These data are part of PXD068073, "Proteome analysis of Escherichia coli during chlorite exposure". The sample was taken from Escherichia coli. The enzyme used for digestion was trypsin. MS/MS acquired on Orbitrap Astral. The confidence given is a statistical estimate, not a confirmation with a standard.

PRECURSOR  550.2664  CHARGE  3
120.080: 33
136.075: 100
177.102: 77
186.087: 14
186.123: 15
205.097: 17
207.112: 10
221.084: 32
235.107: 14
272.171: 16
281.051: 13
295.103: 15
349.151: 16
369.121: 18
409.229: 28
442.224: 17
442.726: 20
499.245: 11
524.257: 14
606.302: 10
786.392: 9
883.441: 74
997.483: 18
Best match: GFYANVNPYVDHPR
Probability: 99%
Competing matches: none
Theoretical neutral mass: 1647.7794 Da
From protein: Protein-methionine-sulfoxide reductase catalytic subunit MsrP (msrP, P76342)
Residues: 276-289
Taxon: Escherichia coli
Observed mass: 1647.777 Da
Labelled peaks: 136.075 [immonium Y] | 177.102 [a2] | 883.441 [y7] | 120.080 [immonium F] | 409.229 [y3] | 997.483 [y8] | 205.097 [b2] | 442.224 [y7^2] | 272.171 [y2] | 349.151 [internal YAN] | 524.257 [y4] | 186.087 [internal AN] | 235.107 [internal YA] | 499.245 [y8^2] | 606.302 [y5-NH3] | 207.112 [internal YA-CO] | 786.392 [y6]